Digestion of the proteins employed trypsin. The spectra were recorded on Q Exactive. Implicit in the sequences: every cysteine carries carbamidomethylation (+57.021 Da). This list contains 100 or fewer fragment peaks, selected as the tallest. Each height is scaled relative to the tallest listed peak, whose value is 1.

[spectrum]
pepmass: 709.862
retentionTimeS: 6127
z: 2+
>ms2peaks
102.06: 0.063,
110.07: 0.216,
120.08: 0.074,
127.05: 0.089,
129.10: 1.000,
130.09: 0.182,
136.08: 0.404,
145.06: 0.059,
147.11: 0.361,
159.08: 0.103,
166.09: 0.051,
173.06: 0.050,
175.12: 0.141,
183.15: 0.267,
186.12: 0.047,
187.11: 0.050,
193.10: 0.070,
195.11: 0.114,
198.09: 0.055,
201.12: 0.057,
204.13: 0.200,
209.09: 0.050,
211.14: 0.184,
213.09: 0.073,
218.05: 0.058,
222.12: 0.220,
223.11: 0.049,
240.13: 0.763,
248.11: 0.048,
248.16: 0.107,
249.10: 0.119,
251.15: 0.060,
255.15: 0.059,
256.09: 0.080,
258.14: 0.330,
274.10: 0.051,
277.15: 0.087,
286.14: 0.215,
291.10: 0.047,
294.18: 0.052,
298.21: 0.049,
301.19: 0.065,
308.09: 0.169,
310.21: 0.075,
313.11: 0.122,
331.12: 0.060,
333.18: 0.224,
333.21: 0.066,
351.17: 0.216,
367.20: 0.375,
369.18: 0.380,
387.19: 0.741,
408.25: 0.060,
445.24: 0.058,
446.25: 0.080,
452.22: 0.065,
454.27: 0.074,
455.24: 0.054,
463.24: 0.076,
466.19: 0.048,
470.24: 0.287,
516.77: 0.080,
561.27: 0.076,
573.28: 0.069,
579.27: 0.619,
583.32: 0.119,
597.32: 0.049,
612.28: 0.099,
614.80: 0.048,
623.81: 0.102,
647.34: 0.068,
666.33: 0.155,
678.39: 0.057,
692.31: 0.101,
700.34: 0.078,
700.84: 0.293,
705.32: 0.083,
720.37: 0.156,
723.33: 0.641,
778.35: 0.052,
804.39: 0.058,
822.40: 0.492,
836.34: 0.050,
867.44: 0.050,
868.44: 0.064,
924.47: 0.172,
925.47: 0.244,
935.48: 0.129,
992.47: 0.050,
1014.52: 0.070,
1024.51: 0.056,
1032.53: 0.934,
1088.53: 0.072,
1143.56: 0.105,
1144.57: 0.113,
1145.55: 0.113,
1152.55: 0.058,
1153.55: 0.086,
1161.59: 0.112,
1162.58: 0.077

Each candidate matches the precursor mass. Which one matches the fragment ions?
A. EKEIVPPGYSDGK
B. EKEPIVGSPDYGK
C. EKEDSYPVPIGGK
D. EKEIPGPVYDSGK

Option B, EKEPIVGSPDYGK.

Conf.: secure
Peaks accounted for: {"a(1)": 102.06, "int. GS-H2O": 127.05, "y(1)-H2O": 129.10, "y(1)-NH3": 130.09, "imm. Y": 136.08, "int. GS": 145.06, "y(1)": 147.11, "int. PI-CO": 183.15, "y(2)-H2O": 186.12, "y(2)-NH3": 187.11, "y(2)": 204.13, "int. PI": 211.14, "int. PD": 213.09, "b(2)-H2O": 240.13, "b(2)": 258.14, "int. PIV": 310.21, "y(3)": 367.20, "b(3)-H2O": 369.18, "b(3)": 387.19, "int. PIVGS": 454.27, "y(10)²⁺": 516.77, "y(5)-H2O": 561.27, "y(5)": 579.27, "b(5)": 597.32, "b(6)-H2O": 678.39, "y(7)-H2O": 705.32, "y(7)": 723.33, "y(8)-H2O": 804.39, "y(8)": 822.40, "y(9)": 935.48, "y(10)-H2O": 1014.52, "y(10)": 1032.53, "y(11)-H2O": 1143.56, "y(11)-H2O+i": 1144.57}
Further peaks fit a co-eluting peptide: GDTGYGFHLHGEK (2+), giving b(2) 173.06, b(3) 274.10, b(4) 331.12, y(3) 333.18, y(4) 470.24, y(5) 583.32, y(6) 720.37, y(7) 867.44, y(8) 924.47